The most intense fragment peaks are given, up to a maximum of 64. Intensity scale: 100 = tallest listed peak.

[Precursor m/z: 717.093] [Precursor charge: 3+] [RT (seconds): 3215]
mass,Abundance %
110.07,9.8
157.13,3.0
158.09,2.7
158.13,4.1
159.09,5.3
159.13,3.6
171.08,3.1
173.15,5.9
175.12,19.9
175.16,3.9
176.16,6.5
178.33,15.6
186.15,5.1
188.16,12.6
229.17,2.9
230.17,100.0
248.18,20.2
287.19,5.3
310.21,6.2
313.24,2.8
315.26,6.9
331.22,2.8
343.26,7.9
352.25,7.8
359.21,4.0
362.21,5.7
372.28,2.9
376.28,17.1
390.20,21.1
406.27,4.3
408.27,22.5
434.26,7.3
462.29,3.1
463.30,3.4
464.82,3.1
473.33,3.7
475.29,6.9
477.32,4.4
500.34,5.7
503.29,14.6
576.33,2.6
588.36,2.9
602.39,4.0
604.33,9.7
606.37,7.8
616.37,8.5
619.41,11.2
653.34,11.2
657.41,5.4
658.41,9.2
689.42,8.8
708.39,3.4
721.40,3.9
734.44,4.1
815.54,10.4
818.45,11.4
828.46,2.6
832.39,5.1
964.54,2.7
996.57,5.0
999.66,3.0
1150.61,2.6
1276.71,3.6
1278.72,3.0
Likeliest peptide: (tmt)-IK(tmt)DIAWTEDSK(tmt)R [0.99]
Molecular formula: C88[13C]12H164N21[15N]3O27 | Theoretical neutral mass: 2148.2511 Da | Matched intensity: 41% | Cleavages seen: 8 of 11 | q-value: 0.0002 | Protein match: WD repeat-containing protein 1 (WDR1, O75083) | Protein positions: 105-116 | Residues whose order the peaks leave open: K2-D3, T7-E8, S10-K11
Labelled peaks:
ion	m/z
y1-NH3	158.09
W immonium	159.09
y1	175.12
whole tag	230.17
y3++	310.21
a1	315.26
b1	343.26
y4-NH3++	359.21
b3++	408.27
b4++	464.82
b5++	500.34
y3-NH3	602.39
y3	619.41
y4	734.44
b3	815.54
y6	964.54
b5	999.66
y7	1150.61

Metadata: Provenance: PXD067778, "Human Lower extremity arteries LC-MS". The sample comes from Homo sapiens. Sample conditions: material: lower extremity artery. Proteolytic enzyme: trypsin. Fragmentation by HCD; spectra measured on TripleTOF 5600.